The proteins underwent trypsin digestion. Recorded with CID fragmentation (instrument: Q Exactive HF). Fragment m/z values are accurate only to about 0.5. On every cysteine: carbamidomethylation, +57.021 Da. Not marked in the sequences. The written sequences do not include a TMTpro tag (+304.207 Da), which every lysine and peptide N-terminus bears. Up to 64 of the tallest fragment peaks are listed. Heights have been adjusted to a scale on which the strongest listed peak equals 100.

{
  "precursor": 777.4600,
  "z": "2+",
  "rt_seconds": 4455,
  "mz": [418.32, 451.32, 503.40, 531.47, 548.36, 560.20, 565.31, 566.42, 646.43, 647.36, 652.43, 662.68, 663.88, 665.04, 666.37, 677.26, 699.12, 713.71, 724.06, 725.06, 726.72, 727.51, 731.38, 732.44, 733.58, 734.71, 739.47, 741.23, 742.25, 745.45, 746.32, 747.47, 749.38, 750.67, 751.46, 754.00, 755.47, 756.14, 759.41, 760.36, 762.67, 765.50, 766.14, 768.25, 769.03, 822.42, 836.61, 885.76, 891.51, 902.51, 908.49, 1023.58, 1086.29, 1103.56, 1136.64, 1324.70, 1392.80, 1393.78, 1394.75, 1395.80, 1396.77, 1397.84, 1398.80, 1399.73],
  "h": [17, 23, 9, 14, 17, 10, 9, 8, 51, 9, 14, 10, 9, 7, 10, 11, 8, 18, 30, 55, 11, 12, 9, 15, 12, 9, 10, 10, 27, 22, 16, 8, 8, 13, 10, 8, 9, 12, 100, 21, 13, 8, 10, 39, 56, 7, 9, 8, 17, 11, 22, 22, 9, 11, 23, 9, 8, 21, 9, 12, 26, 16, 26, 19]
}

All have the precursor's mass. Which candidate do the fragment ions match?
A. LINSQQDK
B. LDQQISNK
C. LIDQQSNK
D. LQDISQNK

C (LIDQQSNK).

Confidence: 99%
Peak labels:
418.32: b1
451.32: y1
503.40: a2
531.47: b2
548.36: y2-NH3
565.31: y2
646.43: b3
647.36: b3 13C
652.43: y3
768.25: parent-H2O++
891.51: y5-NH3
902.51: b5
908.49: y5
1023.58: y6
1103.56: b7
1136.64: y7